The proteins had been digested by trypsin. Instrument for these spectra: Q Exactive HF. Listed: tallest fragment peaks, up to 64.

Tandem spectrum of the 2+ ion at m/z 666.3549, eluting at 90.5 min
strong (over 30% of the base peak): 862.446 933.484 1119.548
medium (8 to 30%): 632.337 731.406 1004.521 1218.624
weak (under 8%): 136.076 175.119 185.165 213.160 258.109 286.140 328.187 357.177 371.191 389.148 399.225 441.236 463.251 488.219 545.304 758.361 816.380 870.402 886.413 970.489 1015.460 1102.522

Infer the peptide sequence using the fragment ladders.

Neutral precursor mass: 1330.695 Da, from m/z 666.3549 at charge 2+.

y ladder, read from the C-terminal end, beginning with water plus a proton (19.018):
y1 175.119: +156.101 = R
y? 545.304: +370.185 = residues left unassigned
y? 632.337: +87.033 = S
y? 731.406: +99.069 = V
y? 862.446: +131.040 = M
y? 933.484: +71.038 = A
y? 1004.521: +71.037 = A
y? 1119.548: +115.027 = D
y? 1218.624: +99.076 = V
Last y ion to MH+: 113.08 = L/I

b series, N-terminal end first, starting from the mass of a proton (1.007):
b2 213.160: +212.153 = a gap (could be L/I + V, in either order)
b3 328.187: +115.027 = D
b4 399.225: +71.038 = A

Sequence with mass gaps: LVDAAMVS[370.185 Da]R. Mass does not tell L from I, so L stands for either.

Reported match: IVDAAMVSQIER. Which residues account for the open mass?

QIE weighs 370.185, for the gap of 370.185.
Calculated mass 1330.691 Da; observed 1330.695 Da.

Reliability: high
Fragment assignments:
- y1, 175.12
- y4, 545.30
- y5, 632.34
- y6, 731.41
- y7, 862.45
- y8, 933.48
- y9, 1004.52
- y10, 1119.55
- y11, 1218.62
- b2, 213.16
- b3, 328.19
- b4, 399.23
- y10-NH3, 1102.52
- a2, 185.17
- DAA internal, 258.11
- VDA internal, 286.14
- VDAA internal, 357.18
- QIE internal, 371.19
- DAAM internal, 389.15